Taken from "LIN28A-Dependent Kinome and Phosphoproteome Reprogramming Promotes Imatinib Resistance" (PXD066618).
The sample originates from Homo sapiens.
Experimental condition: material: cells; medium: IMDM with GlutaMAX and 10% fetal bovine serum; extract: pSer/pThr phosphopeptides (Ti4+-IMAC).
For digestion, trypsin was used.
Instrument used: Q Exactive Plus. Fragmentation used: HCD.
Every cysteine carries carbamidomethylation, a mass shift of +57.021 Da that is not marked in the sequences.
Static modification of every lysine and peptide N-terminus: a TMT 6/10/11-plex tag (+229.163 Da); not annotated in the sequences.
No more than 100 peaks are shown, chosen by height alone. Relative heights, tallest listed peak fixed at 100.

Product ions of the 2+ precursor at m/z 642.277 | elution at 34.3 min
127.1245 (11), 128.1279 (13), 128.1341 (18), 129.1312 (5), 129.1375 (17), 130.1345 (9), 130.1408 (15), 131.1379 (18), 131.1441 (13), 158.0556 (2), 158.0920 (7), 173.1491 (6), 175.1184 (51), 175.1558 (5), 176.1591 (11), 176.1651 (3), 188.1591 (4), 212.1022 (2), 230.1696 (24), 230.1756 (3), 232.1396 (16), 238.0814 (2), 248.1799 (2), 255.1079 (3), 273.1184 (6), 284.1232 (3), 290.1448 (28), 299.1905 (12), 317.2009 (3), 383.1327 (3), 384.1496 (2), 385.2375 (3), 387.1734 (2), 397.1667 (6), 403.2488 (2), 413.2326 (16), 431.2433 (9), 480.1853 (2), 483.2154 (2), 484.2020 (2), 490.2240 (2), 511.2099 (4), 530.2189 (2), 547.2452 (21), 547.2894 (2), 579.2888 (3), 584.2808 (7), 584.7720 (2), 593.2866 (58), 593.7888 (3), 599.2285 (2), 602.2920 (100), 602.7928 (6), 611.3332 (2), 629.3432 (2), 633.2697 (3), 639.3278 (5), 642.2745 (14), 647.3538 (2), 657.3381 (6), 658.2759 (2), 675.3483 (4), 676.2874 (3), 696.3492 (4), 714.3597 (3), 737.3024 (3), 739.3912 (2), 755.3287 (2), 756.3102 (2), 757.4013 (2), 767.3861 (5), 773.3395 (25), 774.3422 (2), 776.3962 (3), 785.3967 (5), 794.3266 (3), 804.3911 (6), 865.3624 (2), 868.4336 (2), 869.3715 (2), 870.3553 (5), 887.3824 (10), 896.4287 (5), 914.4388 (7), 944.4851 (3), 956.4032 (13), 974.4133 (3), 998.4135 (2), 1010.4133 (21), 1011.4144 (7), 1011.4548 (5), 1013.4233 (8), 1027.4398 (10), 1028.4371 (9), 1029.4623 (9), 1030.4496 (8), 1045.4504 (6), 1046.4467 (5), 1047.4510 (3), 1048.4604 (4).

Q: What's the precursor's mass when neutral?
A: M = (m/z − 1.00728) × 2 = 1282.539 Da.

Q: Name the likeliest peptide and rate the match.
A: S(ph)NPEGAEDR - confident, 99%

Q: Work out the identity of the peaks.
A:
| m/z | ion |
|---|---|
| 175.12 | y1 |
| 290.14 | y2 |
| 490.22 | y4 |
| 547.25 | y5 |
| 676.29 | y6 |
| 773.34 | y7 |
| 387.17 | y7^2 |
| 887.38 | y8 |
| 397.17 | b1 |
| 511.21 | b2 |
| 737.30 | b4 |
| 794.33 | b5 |
| 865.36 | b6 |
| 158.09 | y1-17 |
| 273.12 | y2-17 |
| 530.22 | y5-17 |
| 658.28 | y6-18 |
| 755.33 | y7-18 |
| 756.31 | y7-17 |
| 869.37 | y8-18 |
| 870.36 | y8-17 |
| 413.23 | b2-98 |
| 639.33 | b4-98 |
| 696.35 | b5-98 |
| 767.39 | b6-98 |
| 896.43 | b7-98 |
| 1011.45 | b8-98 |
| 483.22 | a2 |
| 593.29 | precursor-98^2 |
| 633.27 | precursor-18^2 |
| 642.27 | precursor^2 |
| 212.10 | internal-NP |
| 284.12 | internal-PEG |
| 484.20 | internal-PEGAE |
| 599.23 | internal-PEGAED |
| 230.17 | tag ion |
| 127.12 | reporter ion |
| 128.13 | reporter ion |
| 128.13 | reporter ion |
| 129.13 | reporter ion |
| 129.14 | reporter ion |
| 130.13 | reporter ion |
| 130.14 | reporter ion |
| 131.14 | reporter ion |
| 131.14 | reporter ion |
| 593.79 | precursor-98^2 iso1 |
| 774.34 | y7 iso1 |

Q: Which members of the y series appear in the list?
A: y1, y2, y4, y5, y6, y7 and y8.

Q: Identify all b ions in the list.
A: b1, b2, b4, b5 and b6.